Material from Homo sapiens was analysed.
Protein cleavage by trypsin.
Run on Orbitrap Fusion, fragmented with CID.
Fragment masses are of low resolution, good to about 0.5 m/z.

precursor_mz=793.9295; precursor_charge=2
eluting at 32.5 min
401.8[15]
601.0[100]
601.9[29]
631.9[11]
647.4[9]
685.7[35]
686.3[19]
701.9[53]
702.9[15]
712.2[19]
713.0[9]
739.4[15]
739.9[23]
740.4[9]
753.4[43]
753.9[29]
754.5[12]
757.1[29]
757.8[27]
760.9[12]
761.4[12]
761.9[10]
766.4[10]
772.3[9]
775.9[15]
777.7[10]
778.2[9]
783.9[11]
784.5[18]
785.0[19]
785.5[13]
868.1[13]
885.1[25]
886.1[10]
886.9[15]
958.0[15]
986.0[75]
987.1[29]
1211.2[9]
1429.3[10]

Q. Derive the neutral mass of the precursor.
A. In daltons, 1585.844, from (m/z − 1.00728) × 2.

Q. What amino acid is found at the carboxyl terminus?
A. Lysine [K].

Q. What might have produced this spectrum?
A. (tmt)-GDQGDQGVPGAK(tmt)
Assignment confidence: confident

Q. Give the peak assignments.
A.
- 401.8: b2
- 601.0: y4
- 601.9: y4+i
- 701.9: b5
- 702.9: b5+i
- 757.1: y6
- 784.5: precursor-H2O^2
- 868.1: y7-NH3
- 885.1: y7
- 886.1: y7+i
- 886.9: b7
- 986.0: b8
- 987.1: b8+i
- 1211.2: b11